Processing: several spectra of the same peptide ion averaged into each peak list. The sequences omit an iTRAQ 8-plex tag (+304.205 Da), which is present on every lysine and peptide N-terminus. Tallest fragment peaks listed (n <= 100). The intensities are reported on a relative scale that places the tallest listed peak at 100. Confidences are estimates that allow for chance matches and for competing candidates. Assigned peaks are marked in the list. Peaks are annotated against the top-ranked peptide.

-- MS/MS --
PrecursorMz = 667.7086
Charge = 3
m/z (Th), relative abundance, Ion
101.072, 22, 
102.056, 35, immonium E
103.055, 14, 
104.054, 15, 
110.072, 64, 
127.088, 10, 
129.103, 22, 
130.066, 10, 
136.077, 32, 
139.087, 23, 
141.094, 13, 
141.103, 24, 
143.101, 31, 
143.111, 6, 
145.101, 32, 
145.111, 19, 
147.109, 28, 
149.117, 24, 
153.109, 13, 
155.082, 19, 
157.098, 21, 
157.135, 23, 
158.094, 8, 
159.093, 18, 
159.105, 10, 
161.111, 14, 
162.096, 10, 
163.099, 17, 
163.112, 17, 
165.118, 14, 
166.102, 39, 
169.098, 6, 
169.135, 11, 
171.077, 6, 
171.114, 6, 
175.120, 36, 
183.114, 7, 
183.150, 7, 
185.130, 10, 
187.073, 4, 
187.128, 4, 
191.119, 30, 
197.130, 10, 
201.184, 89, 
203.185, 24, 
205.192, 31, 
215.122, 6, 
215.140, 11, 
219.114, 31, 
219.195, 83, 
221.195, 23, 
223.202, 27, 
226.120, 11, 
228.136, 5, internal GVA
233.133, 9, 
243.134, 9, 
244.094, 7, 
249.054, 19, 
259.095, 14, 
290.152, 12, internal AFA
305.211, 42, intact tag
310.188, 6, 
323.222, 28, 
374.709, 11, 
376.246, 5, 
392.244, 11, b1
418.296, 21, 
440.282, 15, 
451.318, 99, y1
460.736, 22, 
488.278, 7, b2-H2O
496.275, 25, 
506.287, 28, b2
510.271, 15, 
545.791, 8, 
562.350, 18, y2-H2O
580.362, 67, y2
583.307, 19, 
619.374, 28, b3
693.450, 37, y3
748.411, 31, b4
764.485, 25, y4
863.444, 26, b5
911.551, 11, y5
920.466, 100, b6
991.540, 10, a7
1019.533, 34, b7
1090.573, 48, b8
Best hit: SNLEDGVAFAIEK
Match probability: 0.99
Cleavages seen: 12 of 12
Taxon: Escherichia coli
Residues the ladder does not order: none

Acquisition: The analysed material came from Escherichia coli. Fragmentation: HCD.